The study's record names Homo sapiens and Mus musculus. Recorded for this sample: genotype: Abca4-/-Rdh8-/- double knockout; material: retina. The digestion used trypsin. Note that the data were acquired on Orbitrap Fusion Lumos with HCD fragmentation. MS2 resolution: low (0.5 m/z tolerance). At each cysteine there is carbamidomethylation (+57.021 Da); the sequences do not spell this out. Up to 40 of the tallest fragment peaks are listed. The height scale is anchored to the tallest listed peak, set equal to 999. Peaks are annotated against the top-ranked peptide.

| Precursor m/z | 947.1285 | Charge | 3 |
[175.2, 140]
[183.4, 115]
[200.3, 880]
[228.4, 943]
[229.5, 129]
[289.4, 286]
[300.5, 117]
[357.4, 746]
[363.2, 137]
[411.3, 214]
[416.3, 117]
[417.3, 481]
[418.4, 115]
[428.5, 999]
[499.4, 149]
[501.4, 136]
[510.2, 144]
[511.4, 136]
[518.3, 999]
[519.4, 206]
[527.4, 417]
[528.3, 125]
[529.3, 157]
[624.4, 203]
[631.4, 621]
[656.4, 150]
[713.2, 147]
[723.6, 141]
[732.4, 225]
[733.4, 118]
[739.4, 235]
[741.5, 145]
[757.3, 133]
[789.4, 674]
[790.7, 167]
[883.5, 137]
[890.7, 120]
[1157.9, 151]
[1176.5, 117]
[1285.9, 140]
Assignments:
y1+	175.2
y2+	289.4
y3+	417.3
y4+	518.3
y5+	631.4
y6+	732.4
y7+	789.4
y8+	890.7
y10+	1176.5
b2+	228.4
b3+	357.4
b4+	428.5
b5+	527.4
b6+	656.4
b7+	757.3
y4-NH3+	501.4
b4-NH3+	411.3
b5-NH3+	510.2
b7-H2O+	739.4
a2+	200.3
a5+	499.4
y3+ isotope	418.4
y4+ isotope	519.4
b5+ isotope	528.3
y6+ isotope	733.4
Interpretation: NLEAVETLGSTSTICSDK(+43.01)TGTLTQNR - high, 90%
Modified residues: carbamylation on K18
Precursor mass error: -1.0 ppm
Intensity explained: 81%
Bonds covered: 15 of 25
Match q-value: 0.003
Measured neutral mass: 2838.364 Da
Order not fixed by the main ion series: N1-L2, L8-S16, D17-K18